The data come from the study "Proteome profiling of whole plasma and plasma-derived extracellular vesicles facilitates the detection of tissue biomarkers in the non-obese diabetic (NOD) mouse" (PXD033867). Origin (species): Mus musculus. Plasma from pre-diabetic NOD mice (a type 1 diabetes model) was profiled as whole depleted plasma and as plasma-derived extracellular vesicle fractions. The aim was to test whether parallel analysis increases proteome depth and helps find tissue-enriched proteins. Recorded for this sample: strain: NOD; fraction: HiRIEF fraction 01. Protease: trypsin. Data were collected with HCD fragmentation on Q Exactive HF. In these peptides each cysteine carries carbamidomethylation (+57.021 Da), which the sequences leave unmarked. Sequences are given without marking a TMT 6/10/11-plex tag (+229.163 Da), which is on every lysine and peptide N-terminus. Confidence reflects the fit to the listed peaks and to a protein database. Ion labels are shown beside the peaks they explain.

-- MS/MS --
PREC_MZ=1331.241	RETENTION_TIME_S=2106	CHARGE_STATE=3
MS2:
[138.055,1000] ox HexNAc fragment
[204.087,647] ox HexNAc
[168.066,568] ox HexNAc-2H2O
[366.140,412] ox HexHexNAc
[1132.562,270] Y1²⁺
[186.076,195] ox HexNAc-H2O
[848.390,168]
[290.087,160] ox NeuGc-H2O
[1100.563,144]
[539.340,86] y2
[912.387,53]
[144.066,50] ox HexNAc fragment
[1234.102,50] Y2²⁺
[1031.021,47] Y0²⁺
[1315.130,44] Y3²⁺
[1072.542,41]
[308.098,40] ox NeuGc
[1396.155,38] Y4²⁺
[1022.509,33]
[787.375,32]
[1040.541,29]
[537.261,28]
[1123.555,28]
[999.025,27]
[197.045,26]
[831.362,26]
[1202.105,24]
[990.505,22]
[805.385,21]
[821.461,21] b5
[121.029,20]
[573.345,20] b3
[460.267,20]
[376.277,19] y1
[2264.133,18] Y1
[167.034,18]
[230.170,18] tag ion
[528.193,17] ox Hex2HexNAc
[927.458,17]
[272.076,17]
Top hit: LTEFTHN(HexNAc4Hex5NeuGc1)STM(ox)DYK at M+1
Est. probability: 90%
Modifications: an N-glycan of composition HexNAc4Hex5NeuGc1 on N7 and oxidation on M10
Chemical formula: C158[13C]8H262N24[15N]2O83S
Monoisotopic mass: 3989.7010 Da
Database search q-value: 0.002
Observed mass: 3990.701 Da (M+1 peak)